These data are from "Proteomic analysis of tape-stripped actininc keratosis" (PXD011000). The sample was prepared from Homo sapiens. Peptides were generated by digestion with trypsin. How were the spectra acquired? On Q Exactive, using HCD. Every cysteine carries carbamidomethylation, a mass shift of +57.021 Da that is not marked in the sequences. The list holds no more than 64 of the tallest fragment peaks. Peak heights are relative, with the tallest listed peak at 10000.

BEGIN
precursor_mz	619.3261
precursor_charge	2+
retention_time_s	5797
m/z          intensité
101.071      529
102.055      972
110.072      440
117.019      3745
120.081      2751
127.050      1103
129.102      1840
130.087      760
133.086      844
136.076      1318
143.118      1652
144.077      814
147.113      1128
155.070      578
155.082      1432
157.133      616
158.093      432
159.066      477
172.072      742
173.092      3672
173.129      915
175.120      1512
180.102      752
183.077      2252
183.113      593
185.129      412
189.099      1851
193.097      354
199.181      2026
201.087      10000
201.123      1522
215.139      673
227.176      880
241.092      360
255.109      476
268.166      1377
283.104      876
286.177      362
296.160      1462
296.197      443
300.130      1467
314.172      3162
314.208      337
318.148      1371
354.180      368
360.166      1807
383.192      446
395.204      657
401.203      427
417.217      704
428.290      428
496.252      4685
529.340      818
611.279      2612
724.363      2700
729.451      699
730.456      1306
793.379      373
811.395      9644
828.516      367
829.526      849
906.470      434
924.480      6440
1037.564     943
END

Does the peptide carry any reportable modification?
No reportable modification.

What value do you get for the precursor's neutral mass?
1236.638 Da, i.e. (m/z − 1.00728) × 2.

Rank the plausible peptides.
EAILSLDTGYR (confidence 0.99)

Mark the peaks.
| m/z | ion |
|---|---|
| 102.055 | a1 |
| 136.076 | imm(Y) |
| 157.133 | internal AI-CO |
| 158.093 | y1-NH3 |
| 173.092 | a2 |
| 173.129 | internal LS-CO |
| 175.120 | y1 |
| 183.077 | b2-H2O |
| 183.113 | internal LS-H2O |
| 185.129 | internal AI |
| 199.181 | internal IL-CO |
| 201.087 | b2 |
| 201.123 | internal LS |
| 227.176 | internal IL |
| 286.177 | a3 |
| 296.160 | b3-H2O |
| 296.197 | internal ILS-H2O |
| 314.172 | b3 |
| 314.208 | internal ILS |
| 395.204 | y3 |
| 496.252 | y4 |
| 611.279 | y5 |
| 724.363 | y6 |
| 793.379 | y7-H2O |
| 811.395 | y7 |
| 906.470 | y8-H2O |
| 924.480 | y8 |
| 1037.564 | y9 |